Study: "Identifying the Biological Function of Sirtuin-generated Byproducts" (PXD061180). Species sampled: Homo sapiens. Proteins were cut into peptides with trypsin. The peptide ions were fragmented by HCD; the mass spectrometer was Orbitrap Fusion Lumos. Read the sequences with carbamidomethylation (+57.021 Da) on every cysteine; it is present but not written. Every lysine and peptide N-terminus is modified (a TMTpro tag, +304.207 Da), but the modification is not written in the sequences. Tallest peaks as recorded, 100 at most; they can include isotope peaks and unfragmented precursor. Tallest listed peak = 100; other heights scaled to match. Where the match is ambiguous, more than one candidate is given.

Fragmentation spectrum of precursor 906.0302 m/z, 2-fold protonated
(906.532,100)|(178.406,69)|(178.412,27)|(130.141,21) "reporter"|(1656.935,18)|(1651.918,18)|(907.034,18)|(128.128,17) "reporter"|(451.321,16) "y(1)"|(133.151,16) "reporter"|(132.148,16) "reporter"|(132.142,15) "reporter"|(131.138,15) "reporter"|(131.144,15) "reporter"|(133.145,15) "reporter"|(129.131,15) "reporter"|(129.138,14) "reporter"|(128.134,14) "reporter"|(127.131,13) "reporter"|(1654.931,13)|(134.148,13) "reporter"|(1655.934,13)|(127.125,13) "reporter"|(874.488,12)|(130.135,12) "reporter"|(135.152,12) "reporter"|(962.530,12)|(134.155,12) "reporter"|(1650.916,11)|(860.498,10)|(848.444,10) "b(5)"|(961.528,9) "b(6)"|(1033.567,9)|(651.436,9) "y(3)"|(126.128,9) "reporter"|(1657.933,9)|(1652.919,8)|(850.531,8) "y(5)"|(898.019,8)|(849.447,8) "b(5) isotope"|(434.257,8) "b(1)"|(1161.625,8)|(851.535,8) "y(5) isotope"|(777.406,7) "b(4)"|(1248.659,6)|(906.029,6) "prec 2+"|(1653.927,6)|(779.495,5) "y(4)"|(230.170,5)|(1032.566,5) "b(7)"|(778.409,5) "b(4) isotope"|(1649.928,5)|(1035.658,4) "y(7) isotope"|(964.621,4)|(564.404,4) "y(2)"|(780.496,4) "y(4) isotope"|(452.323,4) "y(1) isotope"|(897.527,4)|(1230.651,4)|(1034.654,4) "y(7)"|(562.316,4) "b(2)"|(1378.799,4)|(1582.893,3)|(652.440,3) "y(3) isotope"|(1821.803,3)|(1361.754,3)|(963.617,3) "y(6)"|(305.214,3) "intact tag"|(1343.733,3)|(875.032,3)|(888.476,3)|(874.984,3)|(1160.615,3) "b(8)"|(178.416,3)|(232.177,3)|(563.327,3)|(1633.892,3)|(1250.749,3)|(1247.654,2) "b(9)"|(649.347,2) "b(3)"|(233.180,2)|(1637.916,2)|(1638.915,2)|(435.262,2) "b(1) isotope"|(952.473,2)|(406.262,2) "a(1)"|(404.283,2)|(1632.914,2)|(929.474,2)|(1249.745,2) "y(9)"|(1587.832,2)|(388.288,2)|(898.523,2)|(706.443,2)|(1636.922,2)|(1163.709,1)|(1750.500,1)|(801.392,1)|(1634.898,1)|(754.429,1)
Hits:
1) EQSQALAQSIK | very strong, 99%
Elemental formula: C66[13C]14H137N17[15N]4O25 | Precursor error: +0.7 ppm | Matched intensity: 47% | Protein's organism: Homo sapiens | Cleavage: one end was not made by the enzyme | Order not fixed by the main ion series: none